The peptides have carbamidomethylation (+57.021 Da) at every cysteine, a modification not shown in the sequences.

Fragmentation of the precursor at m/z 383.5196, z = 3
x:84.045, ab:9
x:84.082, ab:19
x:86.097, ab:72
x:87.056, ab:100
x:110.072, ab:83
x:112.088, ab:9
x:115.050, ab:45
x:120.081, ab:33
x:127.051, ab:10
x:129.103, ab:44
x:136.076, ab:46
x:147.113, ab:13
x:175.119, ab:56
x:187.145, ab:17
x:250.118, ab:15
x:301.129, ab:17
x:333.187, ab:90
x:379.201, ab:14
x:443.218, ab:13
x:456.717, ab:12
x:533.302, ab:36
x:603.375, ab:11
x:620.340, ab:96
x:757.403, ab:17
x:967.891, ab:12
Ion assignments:
175.119 y1
333.187 y3
533.302 y5
620.340 y6
757.403 y7
379.201 y7(2+)
115.050 b2
87.056 a2
301.129 int. YH
86.097 immonium L/I
110.072 immonium H
112.088 immonium R-NH3
136.076 immonium Y
Putative IDs:
1) GGNYHSSLGTR [99%]
Formula: C47H73N17O17; Theoretical neutral mass: 1147.5370 Da; Explained intensity: 77%; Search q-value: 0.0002; Source protein: Sushi repeat-containing protein SRPX2 (SRPX2, O60687); Residues: 76-86; Protein's organism: Homo sapiens; Neutral mass: 1147.537 Da

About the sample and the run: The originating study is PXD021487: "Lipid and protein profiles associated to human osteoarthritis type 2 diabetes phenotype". This one is from Homo sapiens. Experimental condition: material: cartilage; clinical group: osteoarthritis. Protein cleavage by trypsin. The instrument was Q Exactive, and the fragmentation method was HCD.